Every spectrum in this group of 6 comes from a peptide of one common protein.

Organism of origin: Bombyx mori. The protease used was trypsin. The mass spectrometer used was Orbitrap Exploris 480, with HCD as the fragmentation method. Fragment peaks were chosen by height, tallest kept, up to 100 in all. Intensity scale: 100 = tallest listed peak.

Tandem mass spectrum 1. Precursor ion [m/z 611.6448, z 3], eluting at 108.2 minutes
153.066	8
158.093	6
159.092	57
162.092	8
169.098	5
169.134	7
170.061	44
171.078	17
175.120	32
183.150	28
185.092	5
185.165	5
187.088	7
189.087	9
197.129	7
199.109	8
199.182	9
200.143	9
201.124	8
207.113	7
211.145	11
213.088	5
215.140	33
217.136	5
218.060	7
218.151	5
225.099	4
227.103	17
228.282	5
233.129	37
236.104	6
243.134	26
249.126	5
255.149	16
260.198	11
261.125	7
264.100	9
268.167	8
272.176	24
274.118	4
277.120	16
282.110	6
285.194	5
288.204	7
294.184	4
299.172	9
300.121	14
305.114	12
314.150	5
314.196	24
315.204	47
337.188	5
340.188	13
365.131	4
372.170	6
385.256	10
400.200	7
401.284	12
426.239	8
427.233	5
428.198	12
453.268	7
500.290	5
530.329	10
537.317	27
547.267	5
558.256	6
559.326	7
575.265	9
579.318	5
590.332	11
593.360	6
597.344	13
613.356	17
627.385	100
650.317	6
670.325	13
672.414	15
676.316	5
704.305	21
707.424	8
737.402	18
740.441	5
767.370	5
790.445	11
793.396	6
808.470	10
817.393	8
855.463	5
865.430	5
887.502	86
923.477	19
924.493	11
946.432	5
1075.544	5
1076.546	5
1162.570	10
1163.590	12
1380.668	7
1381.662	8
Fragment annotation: 175.120 -> y1 +R; 288.204 -> y2 +L; 401.284 -> y3 +I; 530.329 -> y4 +E; 627.385 -> y5 +P; 314.196 -> y5(2+); 790.445 -> y6 +Y; 887.502 -> y7 +P; 1380.668 -> y11; 243.134 -> b2 +IE; 340.188 -> b3 +P; 453.268 -> b4 +I; 670.325 -> b6 +GC(+57.02); 817.393 -> b7 +F; 946.432 -> b8 +E; 158.093 -> y1-17; 215.140 -> a2; 268.167 -> internal PIG; 365.131 -> internal GC(+57.02)F; 428.198 -> internal PIGC(+57.02); 575.265 -> internal PIGC(+57.02)F; 704.305 -> internal PIGC(+57.02)FE; 1381.662 -> y11 isotope
Top candidate: IEPIGC(+57.02)FEPYPEILR 0.99

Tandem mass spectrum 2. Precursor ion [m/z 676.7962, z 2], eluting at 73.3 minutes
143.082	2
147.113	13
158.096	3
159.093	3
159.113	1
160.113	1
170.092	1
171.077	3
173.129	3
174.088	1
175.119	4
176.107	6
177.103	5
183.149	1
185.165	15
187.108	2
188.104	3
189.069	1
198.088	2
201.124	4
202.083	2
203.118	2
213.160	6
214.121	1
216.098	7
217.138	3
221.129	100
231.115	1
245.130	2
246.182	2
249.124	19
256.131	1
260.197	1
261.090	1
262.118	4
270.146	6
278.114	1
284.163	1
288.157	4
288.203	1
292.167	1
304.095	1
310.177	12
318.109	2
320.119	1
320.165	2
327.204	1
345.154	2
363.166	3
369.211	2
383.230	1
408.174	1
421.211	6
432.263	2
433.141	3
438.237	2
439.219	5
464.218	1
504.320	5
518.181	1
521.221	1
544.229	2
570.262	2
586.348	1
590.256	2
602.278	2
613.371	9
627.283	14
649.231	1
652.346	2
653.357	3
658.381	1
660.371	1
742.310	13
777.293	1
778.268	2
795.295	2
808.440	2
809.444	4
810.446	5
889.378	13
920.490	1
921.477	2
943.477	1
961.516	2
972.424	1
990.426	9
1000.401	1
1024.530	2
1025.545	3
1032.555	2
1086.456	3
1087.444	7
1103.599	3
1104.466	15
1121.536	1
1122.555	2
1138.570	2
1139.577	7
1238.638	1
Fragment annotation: 147.113 -> y1 +K; 310.177 -> y2 +Y; 439.219 -> y3 +E; 570.262 -> y4 +M; 627.283 -> y5 +G; 742.310 -> y6 +D; 889.378 -> y7 +F; 990.426 -> y8 +T; 1104.466 -> y9 +N; 249.124 -> b2 +TF; 363.166 -> b3 +N; 464.218 -> b4 +T; 292.167 -> y2-18; 421.211 -> y3-18; 972.424 -> y8-18; 1086.456 -> y9-18; 1087.444 -> y9-17; 544.229 -> y9-17(2+); 231.115 -> b2-18; 345.154 -> b3-18; 221.129 -> a2; 188.104 -> internal NT-28; 189.069 -> internal GM; 198.088 -> internal NT-18; 216.098 -> internal NT; 261.090 -> internal ME; 262.118 -> internal FN; 304.095 -> internal DGM; 433.141 -> internal DGME
Top candidate: TFNTFDGMEYK 0.99
Another precursor seems to contribute: LVNSQGVGYWVK/2 at m/z 675.37, with 213.160 -> b2; 246.182 -> y2; 327.204 -> b3; 432.263 -> y3; 652.346 -> y5; 808.440 -> y7

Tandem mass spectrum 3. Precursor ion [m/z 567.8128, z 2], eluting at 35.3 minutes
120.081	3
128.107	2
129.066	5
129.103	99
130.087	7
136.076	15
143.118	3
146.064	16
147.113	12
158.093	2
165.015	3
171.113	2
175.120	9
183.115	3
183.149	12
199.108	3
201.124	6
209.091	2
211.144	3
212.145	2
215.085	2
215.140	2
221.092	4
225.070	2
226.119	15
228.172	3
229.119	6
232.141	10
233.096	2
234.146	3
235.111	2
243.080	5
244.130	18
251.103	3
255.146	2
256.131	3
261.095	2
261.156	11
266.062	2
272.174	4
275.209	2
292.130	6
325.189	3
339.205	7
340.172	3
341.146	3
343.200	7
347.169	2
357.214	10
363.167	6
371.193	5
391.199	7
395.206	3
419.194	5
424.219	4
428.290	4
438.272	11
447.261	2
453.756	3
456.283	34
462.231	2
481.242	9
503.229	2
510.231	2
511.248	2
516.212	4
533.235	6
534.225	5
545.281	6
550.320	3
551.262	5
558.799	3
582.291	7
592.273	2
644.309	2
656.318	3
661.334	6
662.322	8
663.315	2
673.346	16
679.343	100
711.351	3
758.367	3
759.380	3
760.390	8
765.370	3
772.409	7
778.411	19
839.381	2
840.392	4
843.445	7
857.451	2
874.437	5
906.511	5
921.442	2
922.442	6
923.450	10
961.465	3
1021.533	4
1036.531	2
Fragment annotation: 147.113 -> y1 +K; 261.156 -> y2 +N; 424.219 -> y3 +Y; 481.242 -> y4 +G; 582.291 -> y5 +T; 679.343 -> y6 +P; 340.172 -> y6(2+); 778.411 -> y7 +V; 906.511 -> y8 +K; 453.756 -> y8(2+); 1021.533 -> y9 +D; 229.119 -> b2 +LD; 357.214 -> b3 +K; 456.283 -> b4 +V; 129.103 -> y1-18; 130.087 -> y1-17; 244.130 -> y2-17; 661.334 -> y6-18; 662.322 -> y6-17; 339.205 -> b3-18; 438.272 -> b4-18; 201.124 -> a2; 428.290 -> a4; 171.113 -> internal PT-28; 199.108 -> internal PT; 221.092 -> internal GY; 228.172 -> internal KV; 256.131 -> internal PTG; 343.200 -> internal DKV; 419.194 -> internal PTGY; 533.235 -> internal PTGYN; 136.076 -> Imm-Y
Top candidate: LDKVPTGYNK 0.99

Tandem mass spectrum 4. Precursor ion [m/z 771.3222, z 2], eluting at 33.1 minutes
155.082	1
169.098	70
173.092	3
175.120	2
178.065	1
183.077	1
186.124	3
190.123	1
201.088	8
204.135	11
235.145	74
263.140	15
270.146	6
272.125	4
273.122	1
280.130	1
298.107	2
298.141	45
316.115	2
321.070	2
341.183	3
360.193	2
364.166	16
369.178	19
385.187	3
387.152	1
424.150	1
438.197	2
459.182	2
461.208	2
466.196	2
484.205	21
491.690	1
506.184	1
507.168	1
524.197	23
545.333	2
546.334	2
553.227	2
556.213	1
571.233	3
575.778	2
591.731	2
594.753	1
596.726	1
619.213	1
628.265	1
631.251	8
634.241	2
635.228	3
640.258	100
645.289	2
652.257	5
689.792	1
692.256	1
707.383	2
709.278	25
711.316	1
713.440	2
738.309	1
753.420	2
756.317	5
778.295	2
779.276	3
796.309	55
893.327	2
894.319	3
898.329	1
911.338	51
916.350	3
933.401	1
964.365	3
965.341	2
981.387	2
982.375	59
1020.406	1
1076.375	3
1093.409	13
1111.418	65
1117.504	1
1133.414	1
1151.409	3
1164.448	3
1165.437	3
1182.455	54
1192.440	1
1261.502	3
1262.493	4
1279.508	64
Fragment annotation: 204.135 -> y2 +GK; 364.166 -> y3 +C(+57.02); 524.197 -> y4 +C(+57.02); 652.257 -> y5 +Q; 709.278 -> y6 +G; 796.309 -> y7 +S; 911.338 -> y8 +D; 982.375 -> y9 +A; 491.690 -> y9(2+); 1111.418 -> y10 +E; 556.213 -> y10(2+); 1182.455 -> y11 +A; 591.731 -> y11(2+); 1279.508 -> y12 +P; 640.258 -> y12(2+); 689.792 -> y13(2+) +V; 263.140 -> b2 +YV; 360.193 -> b3 +P; 186.124 -> y2-18; 506.184 -> y4-18; 507.168 -> y4-17; 635.228 -> y5-17; 692.256 -> y6-17; 778.295 -> y7-18; 893.327 -> y8-18; 894.319 -> y8-17; 964.365 -> y9-18; 965.341 -> y9-17; 1093.409 -> y10-18; 1164.448 -> y11-18; 1165.437 -> y11-17; 1261.502 -> y12-18; 1262.493 -> y12-17; 631.251 -> y12-18(2+); 235.145 -> a2; 169.098 -> internal PA; 173.092 -> internal AE-28; 183.077 -> internal AE-18; 201.088 -> internal AE; 272.125 -> internal AEA; 273.122 -> internal SGQ; 280.130 -> internal PAE-18; 298.141 -> internal PAE; 316.115 -> internal EAD; 321.070 -> internal C(+57.02)C(+57.02); 369.178 -> internal PAEA; 387.152 -> internal AEAD; 484.205 -> internal PAEAD
Top candidate: YVPAEADSGQC(+57.02)C(+57.02)GK 0.99

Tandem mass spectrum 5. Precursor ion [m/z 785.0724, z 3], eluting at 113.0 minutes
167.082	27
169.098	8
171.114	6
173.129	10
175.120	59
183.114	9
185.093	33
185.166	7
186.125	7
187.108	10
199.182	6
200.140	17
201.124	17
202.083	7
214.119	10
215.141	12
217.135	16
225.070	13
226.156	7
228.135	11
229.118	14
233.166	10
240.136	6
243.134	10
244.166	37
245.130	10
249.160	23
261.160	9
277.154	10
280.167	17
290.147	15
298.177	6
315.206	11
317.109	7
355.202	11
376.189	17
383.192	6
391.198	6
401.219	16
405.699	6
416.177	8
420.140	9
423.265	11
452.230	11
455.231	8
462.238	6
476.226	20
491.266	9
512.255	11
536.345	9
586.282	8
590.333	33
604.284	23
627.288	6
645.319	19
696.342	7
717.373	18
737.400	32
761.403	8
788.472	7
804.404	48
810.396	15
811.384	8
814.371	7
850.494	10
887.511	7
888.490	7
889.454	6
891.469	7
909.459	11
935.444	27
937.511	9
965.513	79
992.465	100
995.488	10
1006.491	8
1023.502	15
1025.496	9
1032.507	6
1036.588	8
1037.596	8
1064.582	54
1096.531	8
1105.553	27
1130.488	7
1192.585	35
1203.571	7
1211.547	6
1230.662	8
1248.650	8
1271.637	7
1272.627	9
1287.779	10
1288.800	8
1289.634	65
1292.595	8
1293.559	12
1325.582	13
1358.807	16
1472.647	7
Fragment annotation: 175.120 -> y1 +R; 290.147 -> y2 +D; 476.226 -> y3 +W; 604.284 -> y4 +Q; 717.373 -> y5 +L; 804.404 -> y6 +S; 935.444 -> y7 +M; 992.465 -> y8 +G; 1105.553 -> y9 +L; 1192.585 -> y10 +S; 1289.634 -> y11 +P; 645.319 -> y11(2+); 200.140 -> b2 +KA; 491.266 -> b5 +GAY; 590.333 -> b6 +V; 737.400 -> b7 +F; 965.513 -> b9 +LD; 1064.582 -> b10 +V; 183.114 -> b2-17; 240.136 -> b3-17; 1230.662 -> b12-18; 1036.588 -> a10; 167.082 -> internal PS-18; 171.114 -> internal LG; 173.129 -> internal SL-28; 185.093 -> internal PS; 201.124 -> internal SL; 229.118 -> internal LD; 233.166 -> internal FL-28; 261.160 -> internal FL; 280.167 -> internal PSL-18; 298.177 -> internal PSL; 376.189 -> internal FLD; 391.198 -> internal GAYV; 1037.596 -> a10 isotope
Top candidate: KAGAYVFLDVPSLGMSLQWDR 0.99

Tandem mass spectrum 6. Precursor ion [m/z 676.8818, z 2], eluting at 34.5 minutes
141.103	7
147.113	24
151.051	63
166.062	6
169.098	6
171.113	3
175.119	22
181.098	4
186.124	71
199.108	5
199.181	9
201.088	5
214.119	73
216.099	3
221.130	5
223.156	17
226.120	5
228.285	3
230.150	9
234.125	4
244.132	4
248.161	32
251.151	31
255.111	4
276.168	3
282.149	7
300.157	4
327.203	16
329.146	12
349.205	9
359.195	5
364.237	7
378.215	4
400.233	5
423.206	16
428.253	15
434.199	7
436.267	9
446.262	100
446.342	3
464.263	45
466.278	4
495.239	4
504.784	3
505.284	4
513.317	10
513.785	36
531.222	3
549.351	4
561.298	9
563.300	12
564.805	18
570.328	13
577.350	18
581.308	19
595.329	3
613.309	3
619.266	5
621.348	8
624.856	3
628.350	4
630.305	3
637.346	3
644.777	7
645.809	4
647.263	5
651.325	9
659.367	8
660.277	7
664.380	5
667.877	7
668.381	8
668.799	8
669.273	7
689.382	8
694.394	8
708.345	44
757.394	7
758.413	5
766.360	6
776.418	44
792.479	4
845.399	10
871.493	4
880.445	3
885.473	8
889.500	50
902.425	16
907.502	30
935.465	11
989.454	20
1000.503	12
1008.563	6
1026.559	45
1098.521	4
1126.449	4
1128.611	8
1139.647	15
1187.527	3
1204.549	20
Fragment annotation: 147.113 -> y1 +K; 248.161 -> y2 +T; 349.205 -> y3 +T; 446.262 -> y4 +P; 689.382 -> y6 +KD; 776.418 -> y7 +S; 889.500 -> y8 +I; 1026.559 -> y9 +H; 513.785 -> y9(2+); 1139.647 -> y10 +I; 570.328 -> y10(2+); 214.119 -> b2 +NV; 327.203 -> b3 +I; 464.263 -> b4 +H; 577.350 -> b5 +I; 664.380 -> b6 +S; 792.479 -> b7 +K; 907.502 -> b8 +D; 230.150 -> y2-18; 428.253 -> y4-18; 758.413 -> y7-18; 871.493 -> y8-18; 504.784 -> y9-18(2+); 186.124 -> a2; 436.267 -> a4; 549.351 -> a5; 667.877 -> prec-18(2+); 171.113 -> internal PT-28; 181.098 -> internal PT-18; 199.108 -> internal PT; 223.156 -> internal IH-28; 244.132 -> internal KD; 251.151 -> internal IH; 300.157 -> internal PTT; 364.237 -> internal IHI; 466.278 -> internal HISK; 505.284 -> y9-18(2+) isotope; 668.381 -> prec-18(2+) isotope
Top candidate: NVIHISKDPTTK 0.99

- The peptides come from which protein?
  Hemocytin (P98092).